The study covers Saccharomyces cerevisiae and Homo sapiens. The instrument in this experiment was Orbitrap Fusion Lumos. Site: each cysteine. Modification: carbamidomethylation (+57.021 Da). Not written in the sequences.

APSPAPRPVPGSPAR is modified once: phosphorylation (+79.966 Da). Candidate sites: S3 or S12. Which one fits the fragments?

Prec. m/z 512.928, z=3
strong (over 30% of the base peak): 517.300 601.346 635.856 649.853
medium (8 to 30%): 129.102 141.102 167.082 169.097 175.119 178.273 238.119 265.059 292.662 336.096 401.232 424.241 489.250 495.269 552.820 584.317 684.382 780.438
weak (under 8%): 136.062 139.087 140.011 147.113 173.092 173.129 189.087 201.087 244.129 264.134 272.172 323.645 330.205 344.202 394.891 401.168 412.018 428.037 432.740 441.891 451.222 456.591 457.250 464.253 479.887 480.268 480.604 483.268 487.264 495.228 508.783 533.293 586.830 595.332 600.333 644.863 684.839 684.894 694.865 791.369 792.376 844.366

The ion evidence from y10^2 at 517.300, y6 at 584.317 and y12^2 at 601.346 matches a modified S3 and not a modification on S12. The modification lies on S3, hence APS(ph)PAPRPVPGSPAR.

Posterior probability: 0.99
What each peak is: a2 at 141.102; b2 at 169.097; y1 at 175.119; b3-H3PO4 at 238.119; int PS(ph) at 265.059; y6^2 at 292.662; b3 at 336.096; y12^3 at 401.232; prec-H3PO4^3 at 480.268; prec-H3PO4^3 13C at 480.604; y5 at 487.264; y14^3 at 489.250; y10-NH3^2 at 508.783; y10^2 at 517.300; y11^2 at 552.820; y6 at 584.317; y12^2 at 601.346; y13-H3PO4^2 at 635.856; y14-H3PO4^2 at 684.382; y13^2 at 684.839; y14-H3PO4^2 13C at 684.894; y8 at 780.438